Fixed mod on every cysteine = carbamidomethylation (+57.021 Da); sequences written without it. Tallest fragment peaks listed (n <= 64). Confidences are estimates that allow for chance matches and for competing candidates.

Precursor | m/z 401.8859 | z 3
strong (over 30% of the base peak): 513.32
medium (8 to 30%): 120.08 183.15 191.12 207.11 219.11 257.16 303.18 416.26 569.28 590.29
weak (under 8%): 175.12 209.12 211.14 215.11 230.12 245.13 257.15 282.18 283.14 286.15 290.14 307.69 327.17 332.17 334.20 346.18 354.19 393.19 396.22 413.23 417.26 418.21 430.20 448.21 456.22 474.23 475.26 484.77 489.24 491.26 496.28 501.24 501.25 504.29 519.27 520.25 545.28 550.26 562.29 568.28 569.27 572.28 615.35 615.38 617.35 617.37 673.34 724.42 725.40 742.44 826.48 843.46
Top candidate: FAAATGATPIAGR (confidence 99%)
PTMs: none
Formula: C53H86N16O16
Monoisotopic mass: 1202.6408 Da
Explained peaks: 120.08 is imm. F, 175.12 is y1, 191.12 is a2, 219.11 is b2, 230.12 is internal ATG, 257.16 is y5 2+, 286.15 is y3-NH3, 303.18 is y3, 307.69 is y6 2+, 334.20 is y7-H2O 2+, 396.22 is prec-NH3 3+, 413.23 is y9-H2O 2+, 416.26 is y4, 484.77 is y11-NH3 2+, 491.26 is a6, 496.28 is y5-NH3, 501.24 is b6-H2O, 513.32 is y5, 519.27 is b6, 572.28 is b7-H2O, 590.29 is b7, 673.34 is b8-H2O, 724.42 is y8-H2O, 725.40 is y8-NH3, 843.46 is y9

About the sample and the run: The sample comes from Homo sapiens. Sample details: material: induced pluripotent stem cells; strain: 32R1-P32. Digestion: trypsin. MS instrument: TripleTOF 5600.